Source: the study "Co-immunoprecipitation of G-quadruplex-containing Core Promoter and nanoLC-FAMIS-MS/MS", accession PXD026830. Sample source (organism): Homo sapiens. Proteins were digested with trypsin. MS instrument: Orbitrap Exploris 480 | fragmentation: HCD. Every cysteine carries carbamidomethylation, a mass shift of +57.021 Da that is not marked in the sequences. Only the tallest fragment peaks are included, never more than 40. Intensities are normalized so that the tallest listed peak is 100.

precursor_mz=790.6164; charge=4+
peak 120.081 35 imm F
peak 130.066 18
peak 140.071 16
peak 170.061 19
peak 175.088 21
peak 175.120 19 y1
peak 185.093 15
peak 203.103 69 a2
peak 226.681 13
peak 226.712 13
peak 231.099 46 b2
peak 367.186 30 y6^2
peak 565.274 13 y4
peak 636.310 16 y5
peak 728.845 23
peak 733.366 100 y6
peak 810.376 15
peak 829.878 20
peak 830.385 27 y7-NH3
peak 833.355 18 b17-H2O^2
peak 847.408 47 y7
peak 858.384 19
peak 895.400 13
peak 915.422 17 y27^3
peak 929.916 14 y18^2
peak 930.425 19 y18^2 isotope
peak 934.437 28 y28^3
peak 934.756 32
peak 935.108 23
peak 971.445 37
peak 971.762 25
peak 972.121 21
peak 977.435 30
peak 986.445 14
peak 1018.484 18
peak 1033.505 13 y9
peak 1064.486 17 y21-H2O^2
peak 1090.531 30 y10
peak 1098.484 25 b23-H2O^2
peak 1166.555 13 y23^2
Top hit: TEQGGAHFSVSSLAEGSVTSVGSVNPAENFR + a potassium ion in place of a proton (+37.956 Da) (site open), probability 40%; else another sequence or form, probability 60%
Precursor neutral mass: 3158.436 Da